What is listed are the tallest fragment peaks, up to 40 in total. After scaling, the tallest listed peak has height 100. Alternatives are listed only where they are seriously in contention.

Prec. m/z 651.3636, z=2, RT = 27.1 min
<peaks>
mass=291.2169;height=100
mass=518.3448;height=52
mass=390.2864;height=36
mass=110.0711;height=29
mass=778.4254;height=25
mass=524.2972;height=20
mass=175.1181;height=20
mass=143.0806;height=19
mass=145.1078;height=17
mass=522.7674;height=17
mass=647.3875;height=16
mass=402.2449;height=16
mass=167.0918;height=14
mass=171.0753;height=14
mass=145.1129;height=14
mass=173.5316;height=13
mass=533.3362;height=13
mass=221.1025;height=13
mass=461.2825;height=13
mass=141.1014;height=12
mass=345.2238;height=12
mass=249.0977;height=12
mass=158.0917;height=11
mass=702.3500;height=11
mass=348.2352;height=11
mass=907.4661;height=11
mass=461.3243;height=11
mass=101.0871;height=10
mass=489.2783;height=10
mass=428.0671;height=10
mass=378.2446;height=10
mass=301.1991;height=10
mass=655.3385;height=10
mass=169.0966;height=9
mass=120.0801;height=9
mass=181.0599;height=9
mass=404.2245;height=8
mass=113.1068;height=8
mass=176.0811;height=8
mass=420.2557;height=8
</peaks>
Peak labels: 291.2169 = y(1) +K(itraq4); 390.2864 = y(2) +V; 461.3243 = y(3) +A; 518.3448 = y(4) +G; 647.3875 = y(5) +E; 778.4254 = y(6) +M; 907.4661 = y(7) +E; 522.7674 = y(8)(2+) +H; 524.2972 = b(3) +(itraq4)-LHE; 655.3385 = b(4) +M; 110.0711 = imm. H
What it could be:
* (itraq4)-LHEMEGAVK(itraq4) - 0.99
Mods: an iTRAQ 4-plex tag on the N-terminus and an iTRAQ 4-plex tag on K9
Intensity explained: 48%
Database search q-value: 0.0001
From protein: Myosin-11 (MYH11, P35749)
Protein positions: 1801-1809
Observed mass: 1300.713 Da
Order not fixed by the main ion series: none

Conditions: Taxon: Homo sapiens. Digestion: trypsin. These are HCD spectra acquired on LTQ Orbitrap.